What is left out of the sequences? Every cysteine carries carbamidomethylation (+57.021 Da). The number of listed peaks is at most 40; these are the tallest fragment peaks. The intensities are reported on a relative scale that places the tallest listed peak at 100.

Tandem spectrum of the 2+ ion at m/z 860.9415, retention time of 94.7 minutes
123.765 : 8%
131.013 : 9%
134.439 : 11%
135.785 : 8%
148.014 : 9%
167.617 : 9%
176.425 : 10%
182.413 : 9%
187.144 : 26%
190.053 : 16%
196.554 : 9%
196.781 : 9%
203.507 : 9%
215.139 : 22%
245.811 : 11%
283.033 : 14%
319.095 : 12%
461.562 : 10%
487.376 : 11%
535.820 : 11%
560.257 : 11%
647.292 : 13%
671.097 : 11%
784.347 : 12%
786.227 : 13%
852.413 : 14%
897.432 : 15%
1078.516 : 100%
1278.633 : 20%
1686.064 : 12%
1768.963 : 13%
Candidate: TLVESLPEENYASLR
Posterior probability: 0.90
PTMs: none
Formula: C75H121N19O27
Error: +0.3 ppm
Intensity explained: 39%
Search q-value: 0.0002
From protein: Rho GTPase activating protein 1 (ARHGAP1, A0A671YF48)
Residues: 352-366
Species: Sparus aurata
Neutral mass: 1719.868 Da
Fragment annotation:
y7	852.41
y9	1078.52
y11	1278.63
b2	215.14
a2	187.14

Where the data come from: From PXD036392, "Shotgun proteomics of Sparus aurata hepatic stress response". The material is from Sparus aurata. Recorded for this sample: material: liver; trial: hypoxia; time: 48 h. Proteolytic enzyme: trypsin. Data were collected on Q Exactive.